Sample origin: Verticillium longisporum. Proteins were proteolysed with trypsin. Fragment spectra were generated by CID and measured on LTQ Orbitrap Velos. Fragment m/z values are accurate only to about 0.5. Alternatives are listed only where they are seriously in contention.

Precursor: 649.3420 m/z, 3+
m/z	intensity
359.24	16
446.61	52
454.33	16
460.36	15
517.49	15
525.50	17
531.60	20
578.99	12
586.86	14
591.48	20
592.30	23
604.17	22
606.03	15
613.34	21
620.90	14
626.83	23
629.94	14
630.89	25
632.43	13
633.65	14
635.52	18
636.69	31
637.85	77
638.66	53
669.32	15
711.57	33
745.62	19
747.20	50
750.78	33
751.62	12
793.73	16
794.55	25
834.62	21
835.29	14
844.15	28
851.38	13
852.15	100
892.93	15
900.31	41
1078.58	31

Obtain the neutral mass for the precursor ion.
1945.004 Da, where the mass equals 3 times (m/z − 1.00728).

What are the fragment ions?
852.15 (y16++) | 446.61 (y4) | 747.20 (y14++) | 750.78 (b15++) | 711.57 (y13++) | 1078.58 (y10) | 844.15 (b17++) | 794.55 (b16++ or y15-H2O++) | 745.62 (y7) | 525.50 (b6) | 454.33 (b5) | 359.24 (y3) | 517.49 (y5) | 892.93 (y8) | 835.29 (b17-H2O++)

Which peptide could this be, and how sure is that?
GGEPIALTEGEFEVASVLK (0.99)